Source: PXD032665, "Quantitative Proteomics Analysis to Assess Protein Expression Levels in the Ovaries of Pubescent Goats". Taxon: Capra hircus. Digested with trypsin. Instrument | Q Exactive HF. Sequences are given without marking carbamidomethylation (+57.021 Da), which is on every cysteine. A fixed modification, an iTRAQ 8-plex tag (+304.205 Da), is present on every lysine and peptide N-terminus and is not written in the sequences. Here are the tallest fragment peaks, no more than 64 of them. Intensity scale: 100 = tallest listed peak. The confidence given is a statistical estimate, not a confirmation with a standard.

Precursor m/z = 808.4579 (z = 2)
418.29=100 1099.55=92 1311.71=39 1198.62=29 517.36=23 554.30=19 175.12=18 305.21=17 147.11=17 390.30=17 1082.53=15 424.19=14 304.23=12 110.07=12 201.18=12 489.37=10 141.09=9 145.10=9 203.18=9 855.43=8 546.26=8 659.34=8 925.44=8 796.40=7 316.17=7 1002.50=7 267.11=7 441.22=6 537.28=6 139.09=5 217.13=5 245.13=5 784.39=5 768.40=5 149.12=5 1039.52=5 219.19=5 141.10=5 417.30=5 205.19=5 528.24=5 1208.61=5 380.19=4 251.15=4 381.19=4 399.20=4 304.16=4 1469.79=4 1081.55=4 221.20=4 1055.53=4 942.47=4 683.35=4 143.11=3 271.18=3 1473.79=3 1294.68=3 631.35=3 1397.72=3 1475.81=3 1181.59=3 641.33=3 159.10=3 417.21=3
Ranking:
1. LVPFATELHER (99%)
Theoretical neutral mass: 1614.9036 Da; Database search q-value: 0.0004; Measured neutral mass: 1614.901 Da; Order not shown by the fragments: none
Fragment ions: 175.12 y1 +R, 304.16 y2 +E, 441.22 y3 +H, 554.30 y4 +L, 683.35 y5 +E, 784.39 y6 +T, 855.43 y7 +A, 1002.50 y8 +F, 1099.55 y9 +P, 1198.62 y10 +V, 418.29 b1 +L, 517.36 b2 +V, 424.19 y3-17, 537.28 y4-17, 1081.55 y9-18, 1082.53 y9-17, 1181.59 y10-17, 390.30 a1, 489.37 a2, 217.13 internal PF-28, 245.13 internal PF, 251.15 internal LH, 267.11 internal HE, 316.17 internal PFA, 380.19 internal ELH, 417.21 internal PFAT, 546.26 internal PFATE, 659.34 internal PFATEL, 110.07 immonium H